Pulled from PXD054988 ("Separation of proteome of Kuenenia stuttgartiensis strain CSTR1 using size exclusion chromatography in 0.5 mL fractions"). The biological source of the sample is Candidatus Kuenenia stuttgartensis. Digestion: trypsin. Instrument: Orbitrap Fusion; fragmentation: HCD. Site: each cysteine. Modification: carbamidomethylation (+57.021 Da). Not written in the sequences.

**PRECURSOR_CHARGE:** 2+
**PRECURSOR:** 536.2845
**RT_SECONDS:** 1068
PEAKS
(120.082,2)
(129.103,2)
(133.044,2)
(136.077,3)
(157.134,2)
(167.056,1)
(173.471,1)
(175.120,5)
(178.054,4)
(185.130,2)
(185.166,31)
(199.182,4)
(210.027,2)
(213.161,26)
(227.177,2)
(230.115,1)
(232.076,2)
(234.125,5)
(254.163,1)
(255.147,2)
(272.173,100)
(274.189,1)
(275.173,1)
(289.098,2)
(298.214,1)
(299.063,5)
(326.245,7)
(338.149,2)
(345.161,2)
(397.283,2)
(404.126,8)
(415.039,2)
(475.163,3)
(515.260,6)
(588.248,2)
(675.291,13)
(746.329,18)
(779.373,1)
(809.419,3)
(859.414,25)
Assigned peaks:
y1 175.120
y2 272.173
y5 515.260
y6 675.291
y6++ 338.149
y7 746.329
y8 859.414
b2 213.161
b3 326.245
b4 397.283
y2-H2O 254.163
y2-NH3 255.147
a2 185.166
int LA-CO 157.134
int LA 185.130
int IL-CO 199.182
int IL 227.177
int AC 232.076
int ACG 289.098
int ILA 298.214
int LAC 345.161
int CGAD 404.126
immonium C(cam) 133.044
Best match: VILACGADPR [secure]
Calculated mass: 1070.5543 Da
Precursor error: +0.2 ppm
Explained intensity: 86%
Bond coverage: 6 of 9
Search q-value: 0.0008
Protein: Thioredoxin reductase (trxB, Q1PXG5)
Position in protein: 107-116
Peptide ends: one end was not made by the enzyme
Stretches of unproven order: V1-I2, G6-D8